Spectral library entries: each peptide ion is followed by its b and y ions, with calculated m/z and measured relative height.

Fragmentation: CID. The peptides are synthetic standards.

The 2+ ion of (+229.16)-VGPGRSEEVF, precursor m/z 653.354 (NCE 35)
1. (265.155,1) "y2"
2. (329.239,11) "b1"
3. (348.721,6) "b5++"
4. (383.690,2) "y6++"
5. (386.260,7) "b2"
6. (392.237,2) "b6++"
7. (456.759,21) "b7++"
8. (521.280,100) "b8++"
9. (523.240,2) "y4"
10. (540.334,2) "b4"
11. (570.814,55) "b9++"
12. (696.435,1) "b5"
13. (766.373,3) "y6"
14. (823.394,1) "y7"
15. (912.510,1) "b7"
16. (920.447,9) "y8"
17. (977.469,29) "y9"
18. (1041.553,4) "b8"
19. (1140.621,3) "b9"

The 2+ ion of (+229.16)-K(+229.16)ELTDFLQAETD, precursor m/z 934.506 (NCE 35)
1. (563.231,2) "y5"
2. (587.428,4) "b1"
3. (596.853,22) "b6++"
4. (653.395,19) "b7++"
5. (717.424,99) "b8++"
6. (752.942,37) "b9++"
7. (817.464,100) "b10++"
8. (823.383,2) "y7"
9. (829.555,5) "b3"
10. (867.988,18) "b11++"
11. (1045.629,27) "b5"
12. (1192.698,10) "b6"
13. (1305.782,18) "b7"
14. (1433.840,6) "b8"
15. (1504.878,3) "b9"

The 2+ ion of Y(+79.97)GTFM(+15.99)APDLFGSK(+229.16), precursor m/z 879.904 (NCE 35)
1. (301.058,3) "b2"
2. (376.276,39) "y1"
3. (402.106,4) "b3"
4. (448.258,3) "y6++"
5. (463.308,11) "y2"
6. (496.784,2) "y7++"
7. (520.329,35) "y3"
8. (532.303,4) "y8++"
9. (549.174,2) "b4"
10. (605.821,8) "y9++"
11. (667.398,27) "y4"
12. (679.355,19) "y10++"
13. (696.210,12) "b5"
14. (729.879,6) "y11++"
15. (758.389,4) "y12++"
16. (767.247,28) "b6"
17. (780.482,19) "y5"
18. (864.300,21) "b7"
19. (895.509,5) "y6"
20. (979.327,5) "b8"
21. (992.561,100) "y7"
22. (1063.599,43) "y8"
23. (1092.411,11) "b9"
24. (1210.634,15) "y9"
25. (1239.479,14) "b10"
26. (1296.501,3) "b11"
27. (1357.702,4) "y10"
28. (1383.533,11) "b12"
29. (1458.750,3) "y11"